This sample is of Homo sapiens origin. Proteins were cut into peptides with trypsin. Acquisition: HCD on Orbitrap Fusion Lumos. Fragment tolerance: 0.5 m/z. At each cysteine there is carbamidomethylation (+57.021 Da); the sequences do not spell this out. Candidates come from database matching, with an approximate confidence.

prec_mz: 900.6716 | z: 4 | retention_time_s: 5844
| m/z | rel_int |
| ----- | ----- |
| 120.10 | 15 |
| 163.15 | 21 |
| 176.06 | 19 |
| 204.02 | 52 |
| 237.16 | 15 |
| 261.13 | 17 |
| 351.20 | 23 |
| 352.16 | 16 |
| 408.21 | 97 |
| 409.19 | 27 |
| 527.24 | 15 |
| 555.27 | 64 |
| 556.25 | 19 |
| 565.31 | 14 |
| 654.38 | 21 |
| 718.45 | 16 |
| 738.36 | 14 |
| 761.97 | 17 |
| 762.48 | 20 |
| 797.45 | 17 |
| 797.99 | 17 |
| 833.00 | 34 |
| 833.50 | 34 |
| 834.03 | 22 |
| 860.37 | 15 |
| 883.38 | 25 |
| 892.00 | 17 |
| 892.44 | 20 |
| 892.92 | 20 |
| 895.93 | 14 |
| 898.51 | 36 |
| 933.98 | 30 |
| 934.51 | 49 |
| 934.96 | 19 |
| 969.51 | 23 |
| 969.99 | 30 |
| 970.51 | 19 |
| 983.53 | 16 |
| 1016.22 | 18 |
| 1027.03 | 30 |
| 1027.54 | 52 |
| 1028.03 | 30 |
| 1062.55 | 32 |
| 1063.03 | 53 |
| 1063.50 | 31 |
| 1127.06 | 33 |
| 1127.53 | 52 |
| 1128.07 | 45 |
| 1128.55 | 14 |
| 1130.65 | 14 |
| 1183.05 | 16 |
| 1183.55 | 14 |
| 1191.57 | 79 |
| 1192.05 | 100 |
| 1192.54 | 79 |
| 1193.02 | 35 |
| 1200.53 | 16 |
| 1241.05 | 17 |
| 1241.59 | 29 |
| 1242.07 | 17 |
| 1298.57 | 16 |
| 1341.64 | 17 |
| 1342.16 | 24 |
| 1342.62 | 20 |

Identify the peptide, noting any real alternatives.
{"(carb)-CFGFVTYSNVEEADAAMAASPHAVDGNTVELKR": 0.90}

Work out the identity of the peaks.
* 1130.65 = y10
* 718.45 = y13^2
* 761.97 = y14^2
* 797.45 = y15^2
* 833.00 = y16^2
* 898.51 = y17^2
* 933.98 = y18^2
* 969.99 = y19^2
* 1027.03 = y20^2
* 1062.55 = y21^2
* 1127.53 = y22^2
* 1192.05 = y23^2
* 1241.59 = y24^2
* 1298.57 = y25^2
* 1341.64 = y26^2
* 1016.22 = y29^3
* 204.02 = b1
* 351.20 = b2
* 408.21 = b3
* 555.27 = b4
* 654.38 = b5
* 1342.62 = b25^2
* 176.06 = a1
* 527.24 = a4 or y4-18
* 120.10 = immonium F
* 409.19 = b3 M+1
* 556.25 = b4 M+1

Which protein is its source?
Heterogeneous nuclear ribonucleoprotein A0 (HNRNPA0, Q13151), residues 49 to 81.